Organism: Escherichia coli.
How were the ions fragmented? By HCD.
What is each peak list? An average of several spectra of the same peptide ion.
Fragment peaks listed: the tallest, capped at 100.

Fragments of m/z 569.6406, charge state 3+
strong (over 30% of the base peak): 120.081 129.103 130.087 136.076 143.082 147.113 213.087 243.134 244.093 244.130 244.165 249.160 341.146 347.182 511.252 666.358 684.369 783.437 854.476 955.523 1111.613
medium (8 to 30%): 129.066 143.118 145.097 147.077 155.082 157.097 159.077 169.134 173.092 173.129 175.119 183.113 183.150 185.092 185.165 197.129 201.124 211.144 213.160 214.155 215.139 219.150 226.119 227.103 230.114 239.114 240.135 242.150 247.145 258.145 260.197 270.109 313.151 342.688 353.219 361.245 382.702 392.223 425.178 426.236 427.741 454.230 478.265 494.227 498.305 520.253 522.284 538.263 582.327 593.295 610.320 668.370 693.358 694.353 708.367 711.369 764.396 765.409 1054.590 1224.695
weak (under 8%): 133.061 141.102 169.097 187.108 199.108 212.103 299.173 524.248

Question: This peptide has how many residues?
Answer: Length: 17 residues.

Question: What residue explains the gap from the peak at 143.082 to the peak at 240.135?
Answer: Subtraction gives 97.053, which matches the residue mass of proline (P) (97.053).

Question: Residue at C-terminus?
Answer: Lysine (K).

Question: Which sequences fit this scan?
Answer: AAPDQLGVTAVDAHTLK (secure, 99%)

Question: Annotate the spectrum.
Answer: y1-H2O 129.103; y1-NH3 130.087; b2 143.082; y1 147.113; b3 240.135; GVT internal 258.145; y2 260.197; QLG internal 299.173; PDQ internal 341.146; y6++ 342.688; y3 361.245; y7++ 392.223; DAHT internal 425.178; y8++ 427.741; PDQL internal 454.230; y9++ 478.265; y4 498.305; PDQLG internal 511.252; y15+++ 522.284; PDQLGV internal 610.320; y6-H2O 666.358; y13-NH3++ 668.370; y6 684.369; y7 783.437; y8 854.476; y9 955.523; y10 1054.590; y11 1111.613; y12 1224.695